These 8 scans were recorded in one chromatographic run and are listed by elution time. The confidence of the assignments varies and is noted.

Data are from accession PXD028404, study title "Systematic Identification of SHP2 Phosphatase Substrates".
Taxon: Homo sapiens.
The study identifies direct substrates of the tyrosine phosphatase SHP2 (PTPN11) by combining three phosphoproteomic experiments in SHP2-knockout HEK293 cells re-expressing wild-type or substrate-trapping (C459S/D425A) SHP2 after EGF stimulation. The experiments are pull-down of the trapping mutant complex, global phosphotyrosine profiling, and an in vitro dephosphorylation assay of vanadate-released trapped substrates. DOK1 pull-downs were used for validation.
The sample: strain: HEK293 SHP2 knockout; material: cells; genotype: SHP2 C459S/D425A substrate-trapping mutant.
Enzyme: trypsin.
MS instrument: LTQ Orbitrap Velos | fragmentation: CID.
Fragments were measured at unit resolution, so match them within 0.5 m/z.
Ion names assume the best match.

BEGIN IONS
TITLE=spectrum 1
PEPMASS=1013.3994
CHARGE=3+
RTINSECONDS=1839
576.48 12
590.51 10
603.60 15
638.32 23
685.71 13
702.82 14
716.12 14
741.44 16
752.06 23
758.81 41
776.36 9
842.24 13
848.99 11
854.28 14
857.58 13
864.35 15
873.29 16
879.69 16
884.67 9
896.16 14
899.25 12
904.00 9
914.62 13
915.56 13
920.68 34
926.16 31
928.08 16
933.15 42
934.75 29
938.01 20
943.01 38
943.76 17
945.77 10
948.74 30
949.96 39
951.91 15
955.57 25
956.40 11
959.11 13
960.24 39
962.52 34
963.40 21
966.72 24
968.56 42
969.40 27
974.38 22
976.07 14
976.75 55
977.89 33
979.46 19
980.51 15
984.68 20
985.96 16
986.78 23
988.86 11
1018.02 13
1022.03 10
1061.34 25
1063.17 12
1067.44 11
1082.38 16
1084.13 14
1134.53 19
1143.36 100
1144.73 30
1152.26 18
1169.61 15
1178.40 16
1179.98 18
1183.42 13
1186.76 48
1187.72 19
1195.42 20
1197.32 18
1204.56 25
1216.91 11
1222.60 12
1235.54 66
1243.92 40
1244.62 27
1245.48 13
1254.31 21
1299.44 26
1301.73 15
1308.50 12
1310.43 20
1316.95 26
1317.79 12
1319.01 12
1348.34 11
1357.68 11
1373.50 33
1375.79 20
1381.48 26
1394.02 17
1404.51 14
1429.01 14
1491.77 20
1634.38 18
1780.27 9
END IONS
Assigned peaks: 702.82 y13^2; 776.36 y7; 960.24 y17^2; 988.86 b18^2; 1018.02 y18^2; 1061.34 y19^2; 1143.36 y20^2; 1186.76 y21^2; 1204.56 y11 or b11; 1243.92 y22^2; 1316.95 y23^2; 1404.51 y13
Possible sequences:
1. SSTQM(+15.99)NSYSDSGY(+79.97)QEAGSFHNSQNVSK isolated at M+2	0.60
2. SSTQM(+15.99)NSY(+79.97)SDSGYQEAGSFHNSQNVSK isolated at M+2	0.15
3. SSTQM(+15.99)N(+0.98)SYS(+79.97)DSGYQEAGSFHNSQNVSK isolated at M+1	0.05
Source protein: Plakophilin-4 (PKP4, Q99569)

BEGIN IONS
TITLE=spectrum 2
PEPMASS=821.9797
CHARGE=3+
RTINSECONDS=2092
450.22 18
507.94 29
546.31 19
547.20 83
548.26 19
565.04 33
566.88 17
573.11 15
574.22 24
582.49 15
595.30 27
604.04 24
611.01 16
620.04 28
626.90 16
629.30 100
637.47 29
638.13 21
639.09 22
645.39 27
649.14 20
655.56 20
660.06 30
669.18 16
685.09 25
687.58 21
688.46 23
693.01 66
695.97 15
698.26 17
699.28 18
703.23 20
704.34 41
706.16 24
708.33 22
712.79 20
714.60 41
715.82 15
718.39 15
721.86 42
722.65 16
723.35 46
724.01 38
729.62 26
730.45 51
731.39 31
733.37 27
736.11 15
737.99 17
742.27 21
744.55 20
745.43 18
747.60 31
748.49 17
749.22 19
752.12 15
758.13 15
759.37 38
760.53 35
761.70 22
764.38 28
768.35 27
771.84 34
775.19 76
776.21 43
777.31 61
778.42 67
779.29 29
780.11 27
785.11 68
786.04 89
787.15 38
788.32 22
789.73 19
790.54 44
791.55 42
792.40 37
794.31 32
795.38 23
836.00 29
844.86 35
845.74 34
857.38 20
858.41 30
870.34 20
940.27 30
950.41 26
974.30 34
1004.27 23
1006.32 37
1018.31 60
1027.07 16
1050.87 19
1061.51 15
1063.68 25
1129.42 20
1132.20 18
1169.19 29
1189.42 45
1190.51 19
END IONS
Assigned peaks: 547.20 y3; 548.26 y3+i; 595.30 b10^2; 660.06 y4; 723.35 b12^2; 730.45 y10^2; 775.19 y5; 776.21 y5+i; 844.86 b13^2; 857.38 b7; 1004.27 b8; 1006.32 y14^2; 1018.31 y6; 1061.51 b9; 1063.68 y15^2; 1132.20 y16^2; 1189.42 b10; 1190.51 b10+i
Possible sequences:
1. TVHDM(+15.99)EQFGQQQY(+79.97)DIY(+79.97)ER isolated at M+1	0.85
2. TVHDM(+15.99)EQFGQQQ(+0.98)Y(+79.97)DIY(+79.97)ER	0.10
A deamidated peptide is hard to tell from a heavier isotope of the unmodified one.
Share of listed intensity explained: 22%
Source protein: Plakophilin-4 (PKP4, Q99569)
Residues the ladder does not order: T1-V2, M5-Q7, Y16-R18

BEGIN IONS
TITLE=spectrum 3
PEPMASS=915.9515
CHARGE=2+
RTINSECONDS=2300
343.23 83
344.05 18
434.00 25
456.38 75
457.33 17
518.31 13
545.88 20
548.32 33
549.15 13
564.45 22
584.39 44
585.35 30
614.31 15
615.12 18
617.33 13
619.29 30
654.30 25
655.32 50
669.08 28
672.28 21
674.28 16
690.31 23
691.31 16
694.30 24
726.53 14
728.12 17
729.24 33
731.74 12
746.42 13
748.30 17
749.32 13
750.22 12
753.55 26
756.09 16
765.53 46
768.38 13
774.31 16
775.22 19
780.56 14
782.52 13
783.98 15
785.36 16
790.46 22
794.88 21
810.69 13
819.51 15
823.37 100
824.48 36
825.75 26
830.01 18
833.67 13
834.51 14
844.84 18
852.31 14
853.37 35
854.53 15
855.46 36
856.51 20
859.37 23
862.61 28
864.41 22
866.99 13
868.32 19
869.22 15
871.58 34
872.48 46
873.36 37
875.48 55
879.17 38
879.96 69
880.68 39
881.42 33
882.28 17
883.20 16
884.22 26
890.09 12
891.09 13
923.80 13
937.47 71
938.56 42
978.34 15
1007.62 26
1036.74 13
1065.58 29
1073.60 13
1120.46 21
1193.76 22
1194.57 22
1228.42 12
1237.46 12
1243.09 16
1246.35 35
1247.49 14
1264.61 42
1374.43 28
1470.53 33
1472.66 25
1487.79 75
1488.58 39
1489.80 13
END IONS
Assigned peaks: 343.23 y3; 456.38 y4; 457.33 y4+i; 548.32 b5-H2O; 549.15 b5-H2O+i; 584.39 y5; 619.29 b6-H2O; 655.32 y6; 726.53 y7; 748.30 b7-NH3; 765.53 b7; 823.37 y8; 824.48 y8+i; 937.47 y9; 938.56 y9+i; 1007.62 b9; 1065.58 y10; 1193.76 y11; 1264.61 y12; 1374.43 b13; 1487.79 b14
Possible sequences:
1. SVTDYAQQNPAAQIPAR isolated at M+1	0.90
Share of listed intensity explained: 34%
Source protein: Isoform 6 of Unconventional myosin-VI (MYO6, Q9UM54-6)
Residues the ladder does not order: S1-Y5, P15-R17

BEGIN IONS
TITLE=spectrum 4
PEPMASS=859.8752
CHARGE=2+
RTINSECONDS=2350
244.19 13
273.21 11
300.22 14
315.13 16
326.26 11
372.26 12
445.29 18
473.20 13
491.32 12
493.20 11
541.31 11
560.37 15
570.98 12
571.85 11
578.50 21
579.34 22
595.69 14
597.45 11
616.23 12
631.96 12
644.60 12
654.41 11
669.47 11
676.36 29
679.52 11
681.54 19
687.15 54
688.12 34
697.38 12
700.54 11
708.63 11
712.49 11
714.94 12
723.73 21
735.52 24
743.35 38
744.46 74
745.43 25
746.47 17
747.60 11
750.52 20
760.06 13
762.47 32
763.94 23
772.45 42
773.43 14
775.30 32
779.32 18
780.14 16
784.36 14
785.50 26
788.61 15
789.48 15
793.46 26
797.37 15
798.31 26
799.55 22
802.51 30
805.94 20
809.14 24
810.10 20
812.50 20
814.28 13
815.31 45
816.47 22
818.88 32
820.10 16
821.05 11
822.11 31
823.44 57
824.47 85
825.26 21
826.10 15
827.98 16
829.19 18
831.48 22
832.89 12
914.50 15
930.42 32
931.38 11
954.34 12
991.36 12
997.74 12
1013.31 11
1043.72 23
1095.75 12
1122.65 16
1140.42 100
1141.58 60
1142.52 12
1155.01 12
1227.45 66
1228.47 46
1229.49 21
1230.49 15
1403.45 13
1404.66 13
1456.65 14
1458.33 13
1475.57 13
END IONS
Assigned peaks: 244.19 y2; 315.13 y3; 473.20 b4-H2O; 491.32 b4; 570.98 y9^2; 687.15 y6; 744.46 y12^2; 930.42 y7; 931.38 y7+i; 1013.31 b8-H2O; 1140.42 y9; 1141.58 y9+i; 1227.45 y10; 1228.47 y10+i; 1403.45 b11
Possible sequences:
1. TEIM(+15.99)SPLY(+79.97)QDEAPK isolated at M+1	0.99
Share of listed intensity explained: 25%
Source protein: pre-rRNA 2'-O-ribose RNA methyltransferase FTSJ3 (FTSJ3, Q8IY81)
Residues the ladder does not order: T1-E2, I3-M4, P6-L7, Q9-E11, P13-K14

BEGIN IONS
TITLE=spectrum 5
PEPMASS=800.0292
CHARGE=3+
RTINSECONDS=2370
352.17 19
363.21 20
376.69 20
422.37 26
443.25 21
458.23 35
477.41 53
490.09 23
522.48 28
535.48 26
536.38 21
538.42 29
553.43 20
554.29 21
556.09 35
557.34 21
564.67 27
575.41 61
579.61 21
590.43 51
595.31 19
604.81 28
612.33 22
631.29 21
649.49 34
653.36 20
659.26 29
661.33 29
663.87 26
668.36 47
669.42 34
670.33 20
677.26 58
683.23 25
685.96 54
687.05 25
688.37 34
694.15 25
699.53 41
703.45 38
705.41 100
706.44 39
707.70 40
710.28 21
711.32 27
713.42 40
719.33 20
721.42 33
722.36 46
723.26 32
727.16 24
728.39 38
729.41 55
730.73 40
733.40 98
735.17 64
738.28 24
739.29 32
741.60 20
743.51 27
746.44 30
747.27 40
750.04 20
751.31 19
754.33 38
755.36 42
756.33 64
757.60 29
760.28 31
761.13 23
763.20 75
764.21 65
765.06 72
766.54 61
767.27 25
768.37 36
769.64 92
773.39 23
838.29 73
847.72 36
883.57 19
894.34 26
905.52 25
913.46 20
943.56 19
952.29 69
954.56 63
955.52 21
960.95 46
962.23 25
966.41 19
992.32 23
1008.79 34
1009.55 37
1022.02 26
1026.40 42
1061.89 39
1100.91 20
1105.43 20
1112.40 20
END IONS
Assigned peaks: 363.21 y3; 477.41 y4; 590.43 y5; 705.41 y6; 706.44 y6+i; 722.36 y12^2; 883.57 b9; 954.56 b10; 955.52 b10+i; 960.95 b18^2; 1026.40 y9
Possible sequences:
1. RLSPPSSSAASSY(+79.97)SFSDLNSTR isolated at M+1	0.45
2. RLSPPSSSAAS(+79.97)SYSFSDLNSTR isolated at M+1	0.20
3. RLSPPSSSAASS(+79.97)YSFSDLNSTR isolated at M+1	0.15
Positional isomers that this scan does not fully resolve.

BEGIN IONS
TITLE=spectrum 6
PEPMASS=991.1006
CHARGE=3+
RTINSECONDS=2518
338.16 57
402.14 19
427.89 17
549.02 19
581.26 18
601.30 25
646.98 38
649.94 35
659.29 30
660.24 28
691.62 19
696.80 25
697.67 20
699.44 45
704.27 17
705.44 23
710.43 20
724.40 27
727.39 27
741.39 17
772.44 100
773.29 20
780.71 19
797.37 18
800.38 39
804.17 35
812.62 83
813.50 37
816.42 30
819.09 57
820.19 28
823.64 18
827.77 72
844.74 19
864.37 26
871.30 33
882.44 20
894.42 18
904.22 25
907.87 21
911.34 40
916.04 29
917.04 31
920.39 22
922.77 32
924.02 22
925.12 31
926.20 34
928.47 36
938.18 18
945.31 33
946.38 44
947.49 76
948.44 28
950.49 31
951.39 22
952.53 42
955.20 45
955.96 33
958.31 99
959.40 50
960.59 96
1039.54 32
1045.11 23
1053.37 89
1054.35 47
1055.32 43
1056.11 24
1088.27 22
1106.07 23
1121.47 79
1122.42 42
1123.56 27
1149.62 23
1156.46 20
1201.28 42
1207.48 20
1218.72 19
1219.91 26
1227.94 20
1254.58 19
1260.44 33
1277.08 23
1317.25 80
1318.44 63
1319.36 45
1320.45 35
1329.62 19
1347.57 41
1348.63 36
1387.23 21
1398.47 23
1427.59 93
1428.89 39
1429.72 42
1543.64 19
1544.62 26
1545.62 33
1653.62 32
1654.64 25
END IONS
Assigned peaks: 338.16 y2; 649.94 b12^2; 659.29 y11^2; 705.44 b13-H2O^2; 724.40 y6; 772.44 y13^2; 800.38 b6; 871.30 y7; 916.04 y16^2; 958.31 y8; 1053.37 b9; 1054.35 b9+i; 1121.47 y9; 1122.42 y9+i; 1317.25 b24^2; 1398.47 b25^2; 1427.59 b13; 1543.64 y13; 1653.62 b15; 1654.64 b15+i
Possible sequences:
1. AELSY(+79.97)RGPVSGTEPEPVYSM(+15.99)EAADYR isolated at M+1	0.75
2. AELS(+79.97)YRGPVSGTEPEPVYSM(+15.99)EAADYR isolated at M+1	0.15
Positional isomers that this scan does not fully resolve.
Source protein: Src substrate cortactin (CTTN, Q14247)

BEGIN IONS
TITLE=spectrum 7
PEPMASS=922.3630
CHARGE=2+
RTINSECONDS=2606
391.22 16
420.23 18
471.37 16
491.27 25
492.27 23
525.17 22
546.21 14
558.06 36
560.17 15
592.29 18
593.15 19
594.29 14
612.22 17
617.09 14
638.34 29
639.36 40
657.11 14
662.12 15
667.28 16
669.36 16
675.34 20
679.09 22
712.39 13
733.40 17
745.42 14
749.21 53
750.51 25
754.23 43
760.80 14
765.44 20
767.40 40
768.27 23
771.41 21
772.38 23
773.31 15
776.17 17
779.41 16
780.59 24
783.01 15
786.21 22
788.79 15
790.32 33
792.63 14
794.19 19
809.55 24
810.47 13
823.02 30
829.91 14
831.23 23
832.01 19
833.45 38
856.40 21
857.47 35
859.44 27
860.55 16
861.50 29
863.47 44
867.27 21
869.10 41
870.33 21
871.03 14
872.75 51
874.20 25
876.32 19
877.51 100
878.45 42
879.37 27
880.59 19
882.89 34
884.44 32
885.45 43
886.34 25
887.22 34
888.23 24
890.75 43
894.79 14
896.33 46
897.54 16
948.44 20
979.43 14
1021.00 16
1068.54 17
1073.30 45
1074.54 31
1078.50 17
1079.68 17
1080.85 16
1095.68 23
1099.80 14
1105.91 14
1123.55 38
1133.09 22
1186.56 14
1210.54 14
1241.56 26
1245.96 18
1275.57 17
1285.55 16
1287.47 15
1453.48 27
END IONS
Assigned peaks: 391.22 b3; 420.23 y4; 491.27 y5; 617.09 b4-NH3; 638.34 y6; 767.40 y7; 768.27 y7+i; 896.33 y8; 948.44 b7; 1123.55 y10; 1210.54 y11; 1453.48 y12
Possible sequences:
1. M(+15.99)NEY(+79.97)SNIEEFAEGSK	0.75
2. M(+15.99)NEYS(+79.97)NIEEFAEGSK	0.05
Positional isomers that this scan does not fully resolve.
Source protein: Heterogeneous nuclear ribonucleoprotein D-like (HNRNPDL, O14979)

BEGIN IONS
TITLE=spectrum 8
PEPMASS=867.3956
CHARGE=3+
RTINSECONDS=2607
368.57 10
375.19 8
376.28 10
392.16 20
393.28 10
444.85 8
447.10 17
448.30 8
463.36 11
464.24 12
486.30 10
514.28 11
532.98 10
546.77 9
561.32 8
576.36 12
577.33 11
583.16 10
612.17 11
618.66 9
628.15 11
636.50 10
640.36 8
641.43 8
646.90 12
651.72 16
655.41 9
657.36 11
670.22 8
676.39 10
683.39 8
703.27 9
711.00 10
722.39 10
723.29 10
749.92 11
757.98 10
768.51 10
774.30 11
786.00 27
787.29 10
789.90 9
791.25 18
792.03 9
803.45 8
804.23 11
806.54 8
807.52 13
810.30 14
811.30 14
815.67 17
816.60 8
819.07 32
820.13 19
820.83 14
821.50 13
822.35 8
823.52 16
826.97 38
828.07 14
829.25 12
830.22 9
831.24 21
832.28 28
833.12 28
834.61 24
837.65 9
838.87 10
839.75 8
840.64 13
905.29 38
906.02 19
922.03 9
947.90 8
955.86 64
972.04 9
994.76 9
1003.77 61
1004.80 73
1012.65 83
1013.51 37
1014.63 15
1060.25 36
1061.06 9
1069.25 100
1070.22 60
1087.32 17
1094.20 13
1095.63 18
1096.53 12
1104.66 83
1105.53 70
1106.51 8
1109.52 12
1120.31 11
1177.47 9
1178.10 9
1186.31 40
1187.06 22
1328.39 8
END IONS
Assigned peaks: 464.24 b4; 561.32 y4-H2O; 646.90 y10^2; 676.39 y5; 768.51 y11^2; 774.30 b7-H2O; 803.45 b14^2; 819.07 y12^2; 832.28 y6; 905.29 y14^2; 955.86 y15^2; 1012.65 y16^2; 1069.25 y17^2; 1104.66 y18^2; 1186.31 y19^2
Possible sequences:
1. NN(+0.98)YALNTTATY(+79.97)AEPYRPIQYR	0.50
2. N(+0.98)NYALNTTATY(+79.97)AEPYRPIQYR	0.25
3. NNYALN(+0.98)TTATY(+79.97)AEPYRPIQYR	0.10
4. NNYALNTTATY(+79.97)AEPYRPIQYR isolated at M+1	0.10
A deamidated peptide is hard to tell from a heavier isotope of the unmodified one.
Source protein: Plakophilin-4 (PKP4, Q99569)